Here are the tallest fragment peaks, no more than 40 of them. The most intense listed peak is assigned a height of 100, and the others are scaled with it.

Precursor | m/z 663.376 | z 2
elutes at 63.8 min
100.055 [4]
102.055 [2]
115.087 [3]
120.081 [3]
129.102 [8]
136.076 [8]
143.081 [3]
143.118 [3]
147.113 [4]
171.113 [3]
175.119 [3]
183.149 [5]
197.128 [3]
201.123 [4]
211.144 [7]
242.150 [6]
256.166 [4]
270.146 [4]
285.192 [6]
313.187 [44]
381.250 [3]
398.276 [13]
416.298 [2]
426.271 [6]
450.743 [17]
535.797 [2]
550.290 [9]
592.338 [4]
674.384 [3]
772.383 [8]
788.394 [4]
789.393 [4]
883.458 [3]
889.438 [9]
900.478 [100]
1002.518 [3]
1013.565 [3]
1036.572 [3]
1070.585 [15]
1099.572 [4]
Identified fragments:
m/z 147.113: y(1)+
m/z 416.298: y(3)+
m/z 674.384: y(5)+
m/z 900.478: y(7)+
m/z 450.743: y(7)++
m/z 1013.565: y(8)+
m/z 1070.585: y(9)+
m/z 535.797: y(9)++
m/z 592.338: y(10)++
m/z 143.081: b(2)+
m/z 256.166: b(3)+
m/z 313.187: b(4)+
m/z 426.271: b(5)+
m/z 129.102: y(1)-H2O+
m/z 883.458: y(7)-NH3+
m/z 115.087: a(2)+
m/z 285.192: a(4)+
m/z 398.276: a(5)+
m/z 143.118: internal IG-CO
m/z 171.113: internal IG
m/z 183.149: internal IP-CO
m/z 211.144: internal IP
m/z 242.150: internal AIG
m/z 381.250: internal IGIP
m/z 102.055: immonium E
Candidate: AAIGIPEEELRK, high
Chemical formula: C58H100N16O19 | Intensity explained: 79% | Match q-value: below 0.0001 | Precursor neutral mass: 1324.737 Da | Residues whose order the peaks leave open: P6-E7, L10-R11

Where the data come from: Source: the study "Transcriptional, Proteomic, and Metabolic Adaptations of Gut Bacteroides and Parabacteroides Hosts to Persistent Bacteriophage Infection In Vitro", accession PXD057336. Proteins were proteolysed with trypsin. The fragmentation method was HCD, and the measurements were made on Orbitrap Exploris 480.